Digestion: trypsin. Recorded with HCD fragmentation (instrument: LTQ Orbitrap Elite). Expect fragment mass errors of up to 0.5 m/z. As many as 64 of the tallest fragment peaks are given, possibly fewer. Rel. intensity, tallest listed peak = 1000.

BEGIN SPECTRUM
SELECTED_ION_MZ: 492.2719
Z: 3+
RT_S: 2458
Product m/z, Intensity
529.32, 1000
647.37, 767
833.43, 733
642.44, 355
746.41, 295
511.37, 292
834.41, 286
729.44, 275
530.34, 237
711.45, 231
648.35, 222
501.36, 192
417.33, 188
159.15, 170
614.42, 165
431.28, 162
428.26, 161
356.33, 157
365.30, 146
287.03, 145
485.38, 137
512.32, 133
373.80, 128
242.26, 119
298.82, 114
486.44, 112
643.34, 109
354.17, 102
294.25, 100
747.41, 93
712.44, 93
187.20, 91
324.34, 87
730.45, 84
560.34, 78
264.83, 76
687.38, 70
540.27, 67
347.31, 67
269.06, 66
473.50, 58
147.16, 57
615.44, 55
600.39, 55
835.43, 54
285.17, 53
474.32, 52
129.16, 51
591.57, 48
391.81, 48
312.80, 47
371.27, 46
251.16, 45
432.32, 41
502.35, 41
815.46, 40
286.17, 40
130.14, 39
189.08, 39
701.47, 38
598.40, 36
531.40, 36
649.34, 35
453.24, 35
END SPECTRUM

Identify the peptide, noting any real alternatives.
RTIGTISVSEHFK, high, 99%

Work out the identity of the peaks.
y1 at 147.16, y2 at 294.25, y3 at 431.28, y4 at 560.34, y5 at 647.37, y5^2 at 324.34, y6 at 746.41, y6^2 at 373.80, y7 at 833.43, y7^2 at 417.33, b3 at 371.27, b4 at 428.26, b5 at 529.32, b6 at 642.44, b7 at 729.44, b11^2 at 591.57, y7-18 at 815.46, y11-18^2 at 600.39, b5-18 at 511.37, b7-18 at 711.45, b7-18^2 at 356.33, a5 at 501.36, y3 isotope at 432.32, b5 isotope at 530.34, b6 isotope at 643.34, y5 isotope at 648.35, b7-18 isotope at 712.44, b7 isotope at 730.45, y6 isotope at 747.41, y7 isotope at 834.41

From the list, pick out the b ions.
b3, b4, b5, b6, b7 and b11.

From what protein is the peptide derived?
Endo-1,4-beta-xylanase (Ccel_0750, B8I7X1, Ruminiclostridium cellulolyticum), residues 178 to 190.